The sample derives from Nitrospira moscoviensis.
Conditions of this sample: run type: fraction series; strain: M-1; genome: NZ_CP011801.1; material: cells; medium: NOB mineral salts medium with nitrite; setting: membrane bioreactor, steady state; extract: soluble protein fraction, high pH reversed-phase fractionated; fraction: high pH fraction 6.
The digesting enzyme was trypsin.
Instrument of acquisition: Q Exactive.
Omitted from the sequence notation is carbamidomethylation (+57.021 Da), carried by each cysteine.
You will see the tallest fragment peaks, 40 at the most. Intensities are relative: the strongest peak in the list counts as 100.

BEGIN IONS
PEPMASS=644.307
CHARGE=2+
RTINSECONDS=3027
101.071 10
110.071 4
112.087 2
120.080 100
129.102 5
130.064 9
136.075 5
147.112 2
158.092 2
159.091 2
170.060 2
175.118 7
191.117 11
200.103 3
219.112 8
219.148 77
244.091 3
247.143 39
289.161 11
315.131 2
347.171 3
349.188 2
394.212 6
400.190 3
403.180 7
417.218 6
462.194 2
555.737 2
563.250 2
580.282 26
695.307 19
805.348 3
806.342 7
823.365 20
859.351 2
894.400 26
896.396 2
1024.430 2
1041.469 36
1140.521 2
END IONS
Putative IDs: {"FVFAQDYQGGR": "secure"}
PTMs: none; Elemental formula: C59H82N16O17; Theoretical neutral mass: 1286.6044 Da; Bonds covered: 8 of 10; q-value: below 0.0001
Fragment assignments:
  175.118 y1
  289.161 y3
  417.218 y4
  580.282 y5
  695.307 y6
  823.365 y7
  894.400 y8
  1041.469 y9
  247.143 b2
  394.212 b3
  158.092 y1-NH3
  400.190 y4-NH3
  563.250 y5-NH3
  805.348 y7-H2O
  806.342 y7-NH3
  403.180 y7-H2O++
  219.148 a2
  191.117 internal FA-CO
  200.103 internal AQ
  219.112 internal FA
  244.091 internal QD
  315.131 internal AQD
  347.171 internal FAQ
  462.194 internal FAQD
  101.071 imm(Q)
  112.087 imm(R-NH3)
  120.080 imm(F)
  136.075 imm(Y)